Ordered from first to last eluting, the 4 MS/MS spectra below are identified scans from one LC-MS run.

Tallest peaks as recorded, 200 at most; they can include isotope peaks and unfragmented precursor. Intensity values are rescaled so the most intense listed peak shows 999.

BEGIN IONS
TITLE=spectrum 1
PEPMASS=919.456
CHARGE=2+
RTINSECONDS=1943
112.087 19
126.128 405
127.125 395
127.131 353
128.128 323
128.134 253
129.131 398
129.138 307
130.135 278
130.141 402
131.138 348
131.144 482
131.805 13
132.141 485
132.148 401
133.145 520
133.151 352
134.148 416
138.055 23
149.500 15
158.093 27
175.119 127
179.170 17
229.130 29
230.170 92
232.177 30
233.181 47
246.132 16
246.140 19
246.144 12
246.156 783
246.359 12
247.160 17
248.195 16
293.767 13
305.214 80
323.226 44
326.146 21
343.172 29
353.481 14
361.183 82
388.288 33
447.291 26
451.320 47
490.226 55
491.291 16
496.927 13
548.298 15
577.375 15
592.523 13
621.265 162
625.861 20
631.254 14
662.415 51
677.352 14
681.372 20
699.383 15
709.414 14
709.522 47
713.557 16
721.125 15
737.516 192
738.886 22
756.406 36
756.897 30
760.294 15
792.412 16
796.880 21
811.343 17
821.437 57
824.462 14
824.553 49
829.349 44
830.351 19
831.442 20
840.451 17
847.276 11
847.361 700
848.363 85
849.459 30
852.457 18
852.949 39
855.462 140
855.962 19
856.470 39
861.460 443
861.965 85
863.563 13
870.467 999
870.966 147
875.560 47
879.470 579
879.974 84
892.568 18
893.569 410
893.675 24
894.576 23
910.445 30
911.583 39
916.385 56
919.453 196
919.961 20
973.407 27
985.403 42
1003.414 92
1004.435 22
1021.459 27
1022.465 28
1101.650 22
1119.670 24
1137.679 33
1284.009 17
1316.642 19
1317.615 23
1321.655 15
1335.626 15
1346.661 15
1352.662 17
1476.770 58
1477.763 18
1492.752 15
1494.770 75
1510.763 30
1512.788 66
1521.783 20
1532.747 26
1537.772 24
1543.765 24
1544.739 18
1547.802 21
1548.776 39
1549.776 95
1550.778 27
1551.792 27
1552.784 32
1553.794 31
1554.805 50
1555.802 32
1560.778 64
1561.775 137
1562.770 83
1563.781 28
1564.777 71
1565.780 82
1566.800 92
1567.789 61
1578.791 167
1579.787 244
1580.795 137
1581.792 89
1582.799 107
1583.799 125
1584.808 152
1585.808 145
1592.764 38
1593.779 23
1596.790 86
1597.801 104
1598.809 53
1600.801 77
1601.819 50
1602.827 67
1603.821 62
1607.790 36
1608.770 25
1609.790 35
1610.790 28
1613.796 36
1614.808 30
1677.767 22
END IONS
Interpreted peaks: 175.119 y1; 246.156 y2; 361.183 y3; 490.226 y4; 621.265 y5; 847.361 y7; 737.516 b1; 824.553 b2; 1592.764 b8; 796.880 b8++; 158.093 y1-NH3; 229.130 y2-NH3; 343.172 y3-H2O; 829.349 y7-H2O; 916.385 y8-H3PO4; 1003.414 y9-H3PO4; 893.569 b3-H3PO4; 1119.670 b5-H3PO4; 625.861 b6-H3PO4++; 1494.770 b8-H3PO4; 709.522 a1; 870.467 prec-H3PO4++; 910.445 prec-H2O++; 919.453 prec++; 112.087 immonium R-NH3; 305.214 tag ion; 126.128 reporter; 127.125 reporter; 127.131 reporter; 128.128 reporter; 128.134 reporter; 129.131 reporter; 129.138 reporter; 130.135 reporter; 130.141 reporter; 131.138 reporter; 131.144 reporter; 132.141 reporter; 132.148 reporter; 133.145 reporter; 133.151 reporter; 134.148 reporter; 247.160 y2 isotope; 830.351 y7-H2O isotope; 848.363 y7 isotope; 870.966 prec-H3PO4++ isotope; 894.576 b3-H3PO4 isotope; 919.961 prec++ isotope; 1593.779 b8 isotope
Top hit: (+304.21)-K(+304.21)SS(+79.97)PEMEDAR
Assignment confidence: 0.99
Lower-ranked matches: nothing close
Formula: C61[13C]14H127N16[15N]4O28PS
Monoisotopic mass: 1836.8938 Da
Taxon: Homo sapiens
Residues whose order the peaks leave open: P4-E5

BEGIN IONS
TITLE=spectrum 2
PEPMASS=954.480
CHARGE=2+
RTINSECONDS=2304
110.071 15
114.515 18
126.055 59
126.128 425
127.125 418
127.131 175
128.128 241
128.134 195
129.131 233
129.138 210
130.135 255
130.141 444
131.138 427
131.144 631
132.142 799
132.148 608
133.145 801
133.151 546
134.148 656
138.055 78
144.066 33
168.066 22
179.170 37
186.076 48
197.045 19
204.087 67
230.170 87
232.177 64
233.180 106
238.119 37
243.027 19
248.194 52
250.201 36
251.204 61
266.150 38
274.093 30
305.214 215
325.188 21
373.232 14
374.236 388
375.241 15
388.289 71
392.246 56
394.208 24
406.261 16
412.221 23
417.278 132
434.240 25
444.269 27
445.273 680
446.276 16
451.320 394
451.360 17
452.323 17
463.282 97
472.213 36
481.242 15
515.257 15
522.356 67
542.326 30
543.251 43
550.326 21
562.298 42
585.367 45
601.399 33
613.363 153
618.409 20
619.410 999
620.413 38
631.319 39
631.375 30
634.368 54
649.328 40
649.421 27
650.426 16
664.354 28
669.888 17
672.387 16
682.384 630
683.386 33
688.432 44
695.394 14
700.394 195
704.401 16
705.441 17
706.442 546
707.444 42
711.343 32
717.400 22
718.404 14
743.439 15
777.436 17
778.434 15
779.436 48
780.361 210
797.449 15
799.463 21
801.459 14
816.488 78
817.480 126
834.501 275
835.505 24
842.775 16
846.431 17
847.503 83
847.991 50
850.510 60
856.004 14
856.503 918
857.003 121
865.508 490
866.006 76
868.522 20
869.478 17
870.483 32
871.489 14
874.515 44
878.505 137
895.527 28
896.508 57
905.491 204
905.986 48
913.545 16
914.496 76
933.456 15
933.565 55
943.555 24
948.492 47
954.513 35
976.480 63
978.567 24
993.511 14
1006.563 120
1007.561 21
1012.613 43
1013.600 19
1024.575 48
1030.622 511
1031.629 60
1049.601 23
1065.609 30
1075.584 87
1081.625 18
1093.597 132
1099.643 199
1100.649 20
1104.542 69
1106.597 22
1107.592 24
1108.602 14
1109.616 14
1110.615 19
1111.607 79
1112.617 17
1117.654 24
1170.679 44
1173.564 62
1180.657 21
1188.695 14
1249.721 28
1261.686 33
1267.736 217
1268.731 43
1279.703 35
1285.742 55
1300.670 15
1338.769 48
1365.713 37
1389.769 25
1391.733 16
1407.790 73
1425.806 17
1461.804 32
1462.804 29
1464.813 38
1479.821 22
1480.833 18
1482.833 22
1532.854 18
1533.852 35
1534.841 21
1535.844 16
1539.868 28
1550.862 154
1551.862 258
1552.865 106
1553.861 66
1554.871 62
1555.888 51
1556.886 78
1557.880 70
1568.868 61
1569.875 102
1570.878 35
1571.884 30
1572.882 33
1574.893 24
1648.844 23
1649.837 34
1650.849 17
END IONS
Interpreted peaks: 451.320 y1; 522.356 y2; 619.410 y3; 706.442 y4; 834.501 y5; 933.565 y6; 1030.622 y7; 1365.713 y10; 472.213 b1; 543.251 b2; 711.343 b4; 601.399 y3-H2O; 688.432 y4-H2O; 816.488 y5-H2O; 817.480 y5-NH3; 1012.613 y7-H2O; 1013.600 y7-NH3; 1099.643 y8-H3PO4; 550.326 y8-H3PO4++; 1170.679 y9-H3PO4; 1267.736 y10-H3PO4; 634.368 y10-H3PO4++; 1338.769 y11-H3PO4; 669.888 y11-H3PO4++; 445.273 b2-H3PO4; 542.326 b3-H3PO4; 613.363 b4-H3PO4; 780.361 b5-H3PO4; 976.480 b7-H3PO4; 1104.542 b8-H3PO4; 515.257 a2; 905.491 prec-H3PO4++; 325.188 int PVQ; 412.221 int PVQS; 305.214 tag ion; 126.128 reporter; 127.125 reporter; 127.131 reporter; 128.128 reporter; 128.134 reporter; 129.131 reporter; 129.138 reporter; 130.135 reporter; 130.141 reporter; 131.138 reporter; 131.144 reporter; 132.142 reporter; 132.148 reporter; 133.145 reporter; 133.151 reporter; 134.148 reporter; 446.276 b2-H3PO4 isotope; 452.323 y1 isotope; 620.413 y3 isotope; 707.444 y4 isotope; 835.505 y5 isotope; 905.986 prec-H3PO4++ isotope; 1031.629 y7 isotope; 1100.649 y8-H3PO4 isotope; 1268.731 y10-H3PO4 isotope
Top hit: (+304.21)-S(+79.97)APAS(+79.97)PVQSPAK(+304.21)
Assignment confidence: 0.99
Lower-ranked matches: nothing close
Formula: C65[13C]14H134N16[15N]4O29P2
Monoisotopic mass: 1906.9452 Da
Taxon: Homo sapiens
Residues whose order the peaks leave open: P3-A4

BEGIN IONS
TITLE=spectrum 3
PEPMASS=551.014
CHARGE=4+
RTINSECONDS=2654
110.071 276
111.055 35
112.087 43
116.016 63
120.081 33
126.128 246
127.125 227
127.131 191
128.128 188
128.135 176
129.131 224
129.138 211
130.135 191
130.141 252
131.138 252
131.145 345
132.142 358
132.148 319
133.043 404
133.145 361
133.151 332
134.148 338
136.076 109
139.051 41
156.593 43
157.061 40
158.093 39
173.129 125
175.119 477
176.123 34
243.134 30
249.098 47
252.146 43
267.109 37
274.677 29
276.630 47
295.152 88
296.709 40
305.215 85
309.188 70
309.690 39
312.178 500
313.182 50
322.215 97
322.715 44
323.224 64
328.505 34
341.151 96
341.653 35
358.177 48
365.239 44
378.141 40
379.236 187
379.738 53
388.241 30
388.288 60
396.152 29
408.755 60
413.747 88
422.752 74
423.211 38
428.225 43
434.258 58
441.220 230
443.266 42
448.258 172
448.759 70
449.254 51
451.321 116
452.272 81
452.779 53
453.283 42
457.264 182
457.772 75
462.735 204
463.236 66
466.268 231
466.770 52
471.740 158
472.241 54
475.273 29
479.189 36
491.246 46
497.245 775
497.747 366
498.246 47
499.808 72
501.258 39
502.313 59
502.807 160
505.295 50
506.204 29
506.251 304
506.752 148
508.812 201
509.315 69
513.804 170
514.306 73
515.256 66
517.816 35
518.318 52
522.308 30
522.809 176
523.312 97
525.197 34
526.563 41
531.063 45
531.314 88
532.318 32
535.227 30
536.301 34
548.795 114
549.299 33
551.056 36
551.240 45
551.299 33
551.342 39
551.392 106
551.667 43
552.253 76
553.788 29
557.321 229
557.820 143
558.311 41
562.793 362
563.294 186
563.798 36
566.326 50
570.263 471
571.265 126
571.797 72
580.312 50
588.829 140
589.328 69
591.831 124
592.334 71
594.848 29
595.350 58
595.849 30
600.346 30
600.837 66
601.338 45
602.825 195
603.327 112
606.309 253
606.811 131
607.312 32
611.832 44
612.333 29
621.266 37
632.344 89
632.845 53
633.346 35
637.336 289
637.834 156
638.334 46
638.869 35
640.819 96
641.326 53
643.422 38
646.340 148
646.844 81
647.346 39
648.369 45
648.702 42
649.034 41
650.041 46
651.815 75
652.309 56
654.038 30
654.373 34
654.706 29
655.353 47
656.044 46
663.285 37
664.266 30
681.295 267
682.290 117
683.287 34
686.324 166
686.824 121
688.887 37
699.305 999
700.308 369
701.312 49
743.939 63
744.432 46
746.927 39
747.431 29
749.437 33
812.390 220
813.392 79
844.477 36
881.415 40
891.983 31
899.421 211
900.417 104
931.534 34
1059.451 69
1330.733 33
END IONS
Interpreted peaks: 175.119 y1; 312.178 y2; 156.593 y2++; 441.220 y3; 570.263 y4; 699.305 y5; 812.390 y6; 899.421 y7; 1059.451 y8; 428.225 b4++; 471.740 b5++; 515.256 b6++; 571.797 b7++; 651.815 b8++; 158.093 y1-NH3; 295.152 y2-NH3; 423.211 y3-H2O; 552.253 y4-H2O; 276.630 y4-H2O++; 681.295 y5-H2O; 341.151 y5-H2O++; 881.415 y7-H2O; 643.422 b3-H3PO4; 322.215 b3-H3PO4++; 379.236 b4-H3PO4++; 422.752 b5-H3PO4++; 462.735 b5-H2O++; 931.534 b6-H3PO4; 466.268 b6-H3PO4++; 506.251 b6-H2O++; 522.809 b7-H3PO4++; 562.793 b7-H2O++; 602.825 b8-H3PO4++; 646.340 b9-H3PO4++; 686.324 b9-H2O++; 243.134 int IE; 249.098 int EH-H2O; 267.109 int EH; 378.141 int EEH-H2O; 396.152 int EEH; 525.197 int EEEH; 110.071 immonium H; 112.087 immonium R-NH3; 133.043 immonium C(cam); 305.215 tag ion; 126.128 reporter; 127.125 reporter; 127.131 reporter; 128.128 reporter; 128.135 reporter; 129.131 reporter; 129.138 reporter; 130.135 reporter; 130.141 reporter; 131.138 reporter; 131.145 reporter; 132.142 reporter; 132.148 reporter; 133.145 reporter; 133.151 reporter; 134.148 reporter; 176.123 y1 isotope; 313.182 y2 isotope; 322.715 b3-H3PO4++ isotope; 341.653 y5-H2O++ isotope; 379.738 b4-H3PO4++ isotope; 463.236 b5-H2O++ isotope; 466.770 b6-H3PO4++ isotope; 472.241 b5++ isotope; 506.752 b6-H2O++ isotope; 523.312 b7-H3PO4++ isotope; 563.294 b7-H2O++ isotope; 563.798 b7-H2O++ 2nd isotope; 571.265 y4 isotope; 603.327 b8-H3PO4++ isotope; 646.844 b9-H3PO4++ isotope; 647.346 b9-H3PO4++ 2nd isotope; 686.824 b9-H2O++ isotope; 700.308 y5 isotope; 701.312 y5 2nd isotope; 813.392 y6 isotope; 900.417 y7 isotope
Top hit: (+304.21)-RLS(+79.97)NSSLC(+57.02)SIEEEHR
Assignment confidence: 0.99
Lower-ranked matches: nothing close
Formula: C80[13C]7H147N26[15N]2O34PS
Monoisotopic mass: 2200.0268 Da
Taxon: Homo sapiens
Residues whose order the peaks leave open: R1-N4

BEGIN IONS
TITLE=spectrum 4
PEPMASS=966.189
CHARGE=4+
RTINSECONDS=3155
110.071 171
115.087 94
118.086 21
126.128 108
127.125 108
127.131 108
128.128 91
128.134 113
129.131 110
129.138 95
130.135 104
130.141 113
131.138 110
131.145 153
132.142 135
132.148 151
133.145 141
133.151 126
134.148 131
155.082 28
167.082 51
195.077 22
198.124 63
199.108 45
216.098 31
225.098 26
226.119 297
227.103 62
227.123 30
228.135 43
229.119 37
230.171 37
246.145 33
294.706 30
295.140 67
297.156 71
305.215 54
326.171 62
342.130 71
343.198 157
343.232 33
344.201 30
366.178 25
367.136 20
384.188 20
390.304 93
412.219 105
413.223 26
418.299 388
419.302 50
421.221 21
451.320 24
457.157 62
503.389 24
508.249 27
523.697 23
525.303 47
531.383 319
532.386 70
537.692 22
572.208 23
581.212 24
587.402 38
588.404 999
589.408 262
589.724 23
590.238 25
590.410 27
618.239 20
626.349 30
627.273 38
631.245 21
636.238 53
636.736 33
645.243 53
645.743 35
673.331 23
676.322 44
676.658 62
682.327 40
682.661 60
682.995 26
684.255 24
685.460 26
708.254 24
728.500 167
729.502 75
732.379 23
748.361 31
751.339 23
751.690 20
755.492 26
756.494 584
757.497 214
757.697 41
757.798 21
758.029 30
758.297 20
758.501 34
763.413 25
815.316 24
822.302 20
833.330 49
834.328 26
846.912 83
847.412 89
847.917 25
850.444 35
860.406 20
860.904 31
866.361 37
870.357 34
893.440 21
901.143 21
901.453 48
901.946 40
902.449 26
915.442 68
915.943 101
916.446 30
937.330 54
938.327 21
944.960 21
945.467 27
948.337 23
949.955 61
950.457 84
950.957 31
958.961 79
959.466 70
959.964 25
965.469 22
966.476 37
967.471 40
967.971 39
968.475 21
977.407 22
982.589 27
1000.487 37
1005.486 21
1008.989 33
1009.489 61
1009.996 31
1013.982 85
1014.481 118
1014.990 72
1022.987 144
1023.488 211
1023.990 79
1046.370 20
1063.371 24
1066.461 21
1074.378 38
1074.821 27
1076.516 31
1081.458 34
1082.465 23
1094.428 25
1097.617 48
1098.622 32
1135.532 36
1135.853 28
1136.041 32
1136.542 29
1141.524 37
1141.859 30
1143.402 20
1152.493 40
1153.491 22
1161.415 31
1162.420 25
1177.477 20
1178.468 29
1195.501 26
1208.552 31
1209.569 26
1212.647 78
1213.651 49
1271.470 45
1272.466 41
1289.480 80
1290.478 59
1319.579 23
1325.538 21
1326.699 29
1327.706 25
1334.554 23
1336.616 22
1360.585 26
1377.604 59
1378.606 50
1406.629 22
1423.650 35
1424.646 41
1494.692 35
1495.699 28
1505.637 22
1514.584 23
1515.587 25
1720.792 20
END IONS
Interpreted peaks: 118.086 y1; 246.145 y2; 343.198 y3; 418.299 b1; 531.383 b2; 588.404 b3; 685.460 b4; 756.494 b5; 982.589 b7; 1097.617 b8; 1212.647 b9; 1326.699 b11; 732.379 b12++; 846.912 b14++; 915.442 b15++; 958.961 b16++; 1022.987 b17++; 682.327 b17+++; 1135.532 b19++; 228.135 y2-H2O; 229.119 y2-NH3; 326.171 y3-NH3; 412.219 y4-H3PO4; 525.303 y5-H3PO4; 626.349 y6-H3PO4; 763.413 y7-H3PO4; 850.444 y8-H3PO4; 1208.552 y11-H3PO4; 1336.616 y12-H3PO4; 1423.650 y13-H3PO4; 1494.692 y14-H3PO4; 860.406 y16-H3PO4++; 949.955 b16-H2O++; 1013.982 b17-H2O++; 1014.481 b17-NH3++; 390.304 a1; 503.389 a2; 728.500 a5; 155.082 int GP; 198.124 int QP-CO; 199.108 int PE-CO; 216.098 int SQ; 225.098 int HS; 226.119 int QP; 227.103 int PE; 297.156 int PQA; 342.130 int PED; 367.136 int HND; 384.188 int PQAS; 457.157 int PEDD; 627.273 int PQASQD; 110.071 immonium H; 305.215 tag ion; 126.128 reporter; 127.125 reporter; 127.131 reporter; 128.128 reporter; 128.134 reporter; 129.131 reporter; 129.138 reporter; 130.135 reporter; 130.141 reporter; 131.138 reporter; 131.145 reporter; 132.142 reporter; 132.148 reporter; 133.145 reporter; 133.151 reporter; 134.148 reporter; 227.123 int QP isotope; 344.201 y3 isotope; 413.223 y4-H3PO4 isotope; 419.302 b1 isotope; 532.386 b2 isotope; 589.408 b3 isotope; 590.410 b3 2nd isotope; 682.661 b17+++ isotope; 682.995 b17+++ 2nd isotope; 729.502 a5 isotope; 757.497 b5 isotope; 847.412 b14++ isotope; 847.917 b14++ 2nd isotope; 860.904 y16-H3PO4++ isotope; 915.943 b15++ isotope; 916.446 b15++ 2nd isotope; 950.457 b16-H2O++ isotope; 950.957 b16-H2O++ 2nd isotope; 959.466 b16++ isotope; 959.964 b16++ 2nd isotope; 1014.990 b17-NH3++ isotope; 1023.488 b17++ isotope; 1023.990 b17++ 2nd isotope; 1098.622 b8 isotope; 1136.041 b19++ isotope; 1136.542 b19++ 2nd isotope; 1213.651 b9 isotope; 1327.706 b11 isotope; 1424.646 y13-H3PO4 isotope; 1495.699 y14-H3PO4 isotope
Top hit: (+304.21)-LLGPAPEDDGGHNDHSQPQASQDQDSHTLS(+79.97)PQV
Assignment confidence: 0.90
Lower-ranked matches: nothing close
Formula: C151[13C]7H243N46[15N]2O63P
Monoisotopic mass: 3860.7200 Da
Taxon: Homo sapiens
Residues whose order the peaks leave open: P6-E7, N13-D14, P18-Q19, A20-S30

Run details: Biological source: Homo sapiens. Recorded for this sample: strain: HEC-50B; material: cells; time: 12 days culture; extract: phosphopeptides (Fe-NTA enrichment); mixed conditions: wild type and MAPK14 knockout, 2D monolayer and 3D spheroid; fraction: 2. Digestion protease: trypsin. Acquisition: HCD on Orbitrap Exploris 480.